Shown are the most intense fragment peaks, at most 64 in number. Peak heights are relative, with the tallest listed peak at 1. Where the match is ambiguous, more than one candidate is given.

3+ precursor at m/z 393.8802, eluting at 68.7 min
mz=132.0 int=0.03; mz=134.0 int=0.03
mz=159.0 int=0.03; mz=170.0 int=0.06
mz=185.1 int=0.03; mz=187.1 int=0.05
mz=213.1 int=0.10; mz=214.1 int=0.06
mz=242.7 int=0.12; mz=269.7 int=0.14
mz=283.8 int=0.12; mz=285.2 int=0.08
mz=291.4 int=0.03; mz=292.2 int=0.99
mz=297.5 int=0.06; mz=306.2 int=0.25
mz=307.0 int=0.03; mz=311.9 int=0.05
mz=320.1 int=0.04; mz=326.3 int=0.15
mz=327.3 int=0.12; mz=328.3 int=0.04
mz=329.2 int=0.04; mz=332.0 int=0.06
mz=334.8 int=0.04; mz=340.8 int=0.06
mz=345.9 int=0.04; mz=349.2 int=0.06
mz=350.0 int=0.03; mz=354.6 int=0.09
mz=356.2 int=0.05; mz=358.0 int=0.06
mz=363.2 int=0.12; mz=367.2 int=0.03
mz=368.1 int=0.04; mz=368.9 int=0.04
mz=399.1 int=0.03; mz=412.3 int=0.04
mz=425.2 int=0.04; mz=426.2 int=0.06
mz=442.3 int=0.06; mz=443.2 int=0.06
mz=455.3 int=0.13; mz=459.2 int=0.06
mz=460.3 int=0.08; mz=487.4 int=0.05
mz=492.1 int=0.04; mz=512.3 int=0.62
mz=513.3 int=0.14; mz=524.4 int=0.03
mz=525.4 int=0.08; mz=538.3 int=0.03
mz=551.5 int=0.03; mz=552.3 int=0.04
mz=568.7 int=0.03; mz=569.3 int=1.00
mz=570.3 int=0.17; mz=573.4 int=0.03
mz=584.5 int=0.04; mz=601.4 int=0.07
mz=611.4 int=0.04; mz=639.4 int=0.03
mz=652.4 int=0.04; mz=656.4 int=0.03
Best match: FHNIVNVHSL
Probability correct: 99%
Competing matches: n/a
Mods: none
Elemental formula: C54H82N16O14
Theoretical neutral mass: 1178.6196 Da
Error: -0.7 ppm
Organism: Schizosaccharomyces pombe
Precursor neutral mass: 1178.619 Da
Order taken from the database: F1-I4, H8-L10
Fragment matches: 306.2 is b5^2 | 354.6 is b6-H2O^2 or b6-NH3^2 | 356.2 is y3 | 363.2 is b6^2 | 455.3 is y4 | 512.3 is b4 | 513.3 is b4 M+1 | 569.3 is y5 | 570.3 is y5 M+1 | 611.4 is b5

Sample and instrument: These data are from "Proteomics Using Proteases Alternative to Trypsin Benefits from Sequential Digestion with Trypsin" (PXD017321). The sample under study is from Schizosaccharomyces pombe OY26. Instrument: LTQ Orbitrap Elite (fragmentation by CID). Low-resolution MS/MS; allow 0.5 m/z on fragment masses.